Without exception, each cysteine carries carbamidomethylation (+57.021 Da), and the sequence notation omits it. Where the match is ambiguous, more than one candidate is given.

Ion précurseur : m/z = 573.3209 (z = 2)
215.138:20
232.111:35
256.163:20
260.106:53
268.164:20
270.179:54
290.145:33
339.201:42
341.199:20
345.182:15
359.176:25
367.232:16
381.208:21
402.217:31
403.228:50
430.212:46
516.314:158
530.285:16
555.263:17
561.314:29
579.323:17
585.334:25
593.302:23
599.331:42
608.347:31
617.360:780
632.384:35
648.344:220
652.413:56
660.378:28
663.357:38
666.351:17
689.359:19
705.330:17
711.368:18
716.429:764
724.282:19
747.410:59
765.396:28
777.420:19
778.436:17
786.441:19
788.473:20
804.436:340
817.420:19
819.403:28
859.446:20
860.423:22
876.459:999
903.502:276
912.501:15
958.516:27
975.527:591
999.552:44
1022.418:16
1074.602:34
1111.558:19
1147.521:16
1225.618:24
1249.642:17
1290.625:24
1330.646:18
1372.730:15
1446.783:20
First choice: AVVCVTLLDR
Confidence in the match: firm, 99%
Formula: C49H88N14O15S | Matched intensity: 65% | Cleavages seen: 8 of 9 | Measured neutral mass: 1144.627 Da | Peptide ends: one end was not made by the enzyme
Ion assignments:
215.138:20 "internal TL"
232.111:35 "internal VC-CO"
256.163:20 "?"
260.106:53 "internal VC"
268.164:20 "?"
270.179:54 "b3"
290.145:33 "y2"
339.201:42 "?"
341.199:20 "?"
345.182:15 "?"
359.176:25 "internal VVC"
367.232:16 "?"
381.208:21 "?"
402.217:31 "a4"
403.228:50 "y3"
430.212:46 "b4"
516.314:158 "y4"
530.285:16 "?"
555.263:17 "?"
561.314:29 "?"
579.323:17 "?"
585.334:25 "?"
593.302:23 "?"
599.331:42 "?"
608.347:31 "?"
617.360:780 "y5"
632.384:35 "?"
648.344:220 "?"
652.413:56 "?"
660.378:28 "?"
663.357:38 "?"
666.351:17 "?"
689.359:19 "?"
705.330:17 "?"
711.368:18 "?"
716.429:764 "y6"
724.282:19 "?"
747.410:59 "?"
765.396:28 "?"
777.420:19 "?"
778.436:17 "?"
786.441:19 "?"
788.473:20 "?"
804.436:340 "?"
817.420:19 "?"
819.403:28 "?"
859.446:20 "?"
860.423:22 "?"
876.459:999 "y7"
903.502:276 "?"
912.501:15 "?"
958.516:27 "?"
975.527:591 "y8"
999.552:44 "?"
1022.418:16 "?"
1074.602:34 "y9"
1111.558:19 "?"
1147.521:16 "?"
1225.618:24 "?"
1249.642:17 "?"
1290.625:24 "?"
1330.646:18 "?"
1372.730:15 "?"
1446.783:20 "?"

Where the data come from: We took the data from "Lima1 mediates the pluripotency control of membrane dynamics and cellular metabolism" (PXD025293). The sample was obtained from Mus musculus. The digesting enzyme was trypsin. For these measurements the instrument was timsTOF Pro. Charge deconvolution was applied to those fragments whose charge was readable.